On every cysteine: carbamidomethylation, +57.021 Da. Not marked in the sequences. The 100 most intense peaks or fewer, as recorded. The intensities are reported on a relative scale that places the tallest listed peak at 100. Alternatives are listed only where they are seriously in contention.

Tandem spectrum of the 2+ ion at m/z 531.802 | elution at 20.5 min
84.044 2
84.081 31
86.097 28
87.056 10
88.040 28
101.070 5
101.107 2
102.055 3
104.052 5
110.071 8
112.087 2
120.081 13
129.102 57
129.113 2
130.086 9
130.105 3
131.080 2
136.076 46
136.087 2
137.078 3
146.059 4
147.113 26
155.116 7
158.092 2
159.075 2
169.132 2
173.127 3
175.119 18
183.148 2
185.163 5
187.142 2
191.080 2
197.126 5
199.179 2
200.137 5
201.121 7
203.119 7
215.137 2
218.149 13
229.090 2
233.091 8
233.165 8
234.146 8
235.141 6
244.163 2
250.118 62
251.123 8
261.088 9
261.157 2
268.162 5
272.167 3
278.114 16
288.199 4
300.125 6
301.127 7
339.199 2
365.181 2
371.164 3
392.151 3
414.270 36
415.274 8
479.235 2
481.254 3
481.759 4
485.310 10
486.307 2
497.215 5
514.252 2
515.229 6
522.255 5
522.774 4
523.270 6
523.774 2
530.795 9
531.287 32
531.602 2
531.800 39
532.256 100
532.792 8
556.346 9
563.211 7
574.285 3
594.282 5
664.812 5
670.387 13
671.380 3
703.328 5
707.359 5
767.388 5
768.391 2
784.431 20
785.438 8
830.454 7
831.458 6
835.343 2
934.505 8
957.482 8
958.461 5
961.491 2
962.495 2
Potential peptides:
1. KGAVLTQMSK (probable)
Modifications: none; Share of listed intensity explained: 17%; Measured neutral mass: 1061.589 Da; Residues whose order the peaks leave open: G2-V4, T6-Q7
What each peak is:
147.113 y1
234.146 y2
365.181 y3
594.282 y5
707.359 y6
934.505 y9
129.102 y1-18
130.086 y1-17
339.199 b4-17
101.107 a1
84.044 Q-17 immonium
86.097 L/I immonium
101.070 Q immonium
104.052 M immonium
130.105 y1-18 13C

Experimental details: Proteins were cut into peptides with trypsin.